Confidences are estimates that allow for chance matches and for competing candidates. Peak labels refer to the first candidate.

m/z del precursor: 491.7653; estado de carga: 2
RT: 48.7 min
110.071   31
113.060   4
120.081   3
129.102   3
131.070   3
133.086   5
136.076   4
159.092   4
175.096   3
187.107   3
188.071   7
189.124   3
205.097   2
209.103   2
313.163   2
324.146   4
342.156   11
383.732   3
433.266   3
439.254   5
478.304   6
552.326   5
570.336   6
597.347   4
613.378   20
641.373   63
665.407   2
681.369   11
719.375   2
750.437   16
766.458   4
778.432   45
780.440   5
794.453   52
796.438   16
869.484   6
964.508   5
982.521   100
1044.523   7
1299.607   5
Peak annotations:
* 110.071 = imm. H
* 159.092 = imm. W
* 205.097 = y1
* 324.146 = y2-H2O
* 342.156 = y2
* 552.326 = b6-H2O
* 570.336 = b6
* 613.378 = a7
* 641.373 = b7
* 750.437 = a8
* 778.432 = b8
* 982.521 = p
Rank 1: RAAGLTAHW, 90%
Elemental formula: C44H67N15O11; Theoretical neutral mass: 981.5144 Da; Precursor mass error: +1.6 ppm; Cleavages seen: 3 of 8; Observed mass: 981.516 Da

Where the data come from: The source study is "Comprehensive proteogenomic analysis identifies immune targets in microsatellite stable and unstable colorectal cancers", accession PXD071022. The material is from Homo sapiens. Experimental condition: material: primary tumor tissue (colon); clinical group: colorectal adenocarcinoma; extract: HLA class I peptides (W6/32 immunoprecipitation). Peptides analyzed as is, no protease digest. Measurements were performed with Orbitrap Ascend as the instrument.